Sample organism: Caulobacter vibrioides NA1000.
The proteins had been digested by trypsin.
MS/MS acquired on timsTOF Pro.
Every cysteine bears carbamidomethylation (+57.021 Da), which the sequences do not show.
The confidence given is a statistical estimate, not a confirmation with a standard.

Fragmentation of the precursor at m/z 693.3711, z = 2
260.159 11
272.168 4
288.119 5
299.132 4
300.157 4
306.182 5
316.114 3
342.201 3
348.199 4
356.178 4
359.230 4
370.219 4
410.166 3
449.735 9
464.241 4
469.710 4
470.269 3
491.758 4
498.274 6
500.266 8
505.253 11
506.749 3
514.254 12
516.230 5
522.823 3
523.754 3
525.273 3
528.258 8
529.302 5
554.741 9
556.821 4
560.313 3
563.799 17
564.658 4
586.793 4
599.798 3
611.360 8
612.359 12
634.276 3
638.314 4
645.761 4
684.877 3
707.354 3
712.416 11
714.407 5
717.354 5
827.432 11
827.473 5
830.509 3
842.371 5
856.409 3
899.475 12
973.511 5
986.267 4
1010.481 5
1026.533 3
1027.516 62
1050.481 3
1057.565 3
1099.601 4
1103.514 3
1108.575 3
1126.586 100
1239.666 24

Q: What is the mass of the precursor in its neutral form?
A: 1384.728 Da, the result of (m/z minus 1.00728) times 2.

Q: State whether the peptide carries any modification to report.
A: The answer is no.

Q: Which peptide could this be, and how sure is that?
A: RVNQLTDAEVLQ
How sure: secure

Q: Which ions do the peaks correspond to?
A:
ion	m/z
y2	260.159
TDA internal	288.119
AEV internal	300.157
DAE internal	316.114
y3-NH3	342.201
b6-NH3 2+	348.199
y3	359.230
b3	370.219
b8 2+	449.735
y4-H2O	470.269
b4	498.274
b9-H2O 2+	505.253
b9 2+	514.254
b10 2+	563.799
b5	611.360
b6	712.416
b7	827.432
b9-NH3	1010.481
b9	1027.516
b10-H2O	1108.575
b10	1126.586
b11	1239.666

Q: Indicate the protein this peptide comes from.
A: Small ribosomal subunit protein uS13 (rpsM, B8H4F6), residues 44 to 55.